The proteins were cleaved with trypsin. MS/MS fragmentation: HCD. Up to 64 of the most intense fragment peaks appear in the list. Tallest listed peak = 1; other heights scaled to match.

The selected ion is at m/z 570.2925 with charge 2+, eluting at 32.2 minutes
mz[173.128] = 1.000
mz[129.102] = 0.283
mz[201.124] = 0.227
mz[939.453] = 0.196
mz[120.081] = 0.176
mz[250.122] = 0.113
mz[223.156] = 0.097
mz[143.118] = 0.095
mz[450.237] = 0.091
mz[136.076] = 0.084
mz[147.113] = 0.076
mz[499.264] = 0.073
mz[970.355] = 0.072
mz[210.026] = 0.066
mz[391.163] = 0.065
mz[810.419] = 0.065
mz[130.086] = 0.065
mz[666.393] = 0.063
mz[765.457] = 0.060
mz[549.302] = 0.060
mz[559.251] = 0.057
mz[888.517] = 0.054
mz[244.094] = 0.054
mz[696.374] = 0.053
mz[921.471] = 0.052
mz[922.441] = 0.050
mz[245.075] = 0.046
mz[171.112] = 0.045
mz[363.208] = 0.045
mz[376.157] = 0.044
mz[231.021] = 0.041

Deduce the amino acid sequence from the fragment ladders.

Given a precursor m/z of 570.2925 and a charge of 2+, the neutral mass equals 1138.570 Da.

The y-ion series, read from the C-terminus, with a start of 19.018 (water plus a proton):
y1 147.113: +128.095 = K
y2 250.122: +103.009 = C
y3 363.208: +113.086 = L/I
y4 450.237: +87.029 = S
y5 549.302: +99.065 = V
y6 696.374: +147.072 = F
y7 810.419: +114.045 = N
y8 939.453: +129.034 = E
Last y -> MH+ (whole peptide): 200.12 = a gap consistent with L/I + S, or T + V

From these steps alone: (200.12 Da)ENFVSLCK. Mass does not tell L from I, so L stands for either.

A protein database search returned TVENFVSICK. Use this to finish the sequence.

TV weighs 200.116, for the gap of 200.12.
The whole peptide comes to 1138.569 Da, against 1138.570 measured.

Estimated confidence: 99%
What each peak is: 147.113: y1; 250.122: y2; 363.208: y3; 450.237: y4; 549.302: y5; 696.374: y6; 810.419: y7; 939.453: y8; 201.124: b2; 129.102: y1-H2O; 130.086: y1-NH3; 922.441: y8-NH3; 173.128: a2; 244.094: internal-EN; 391.163: internal-ENF; 120.081: F immonium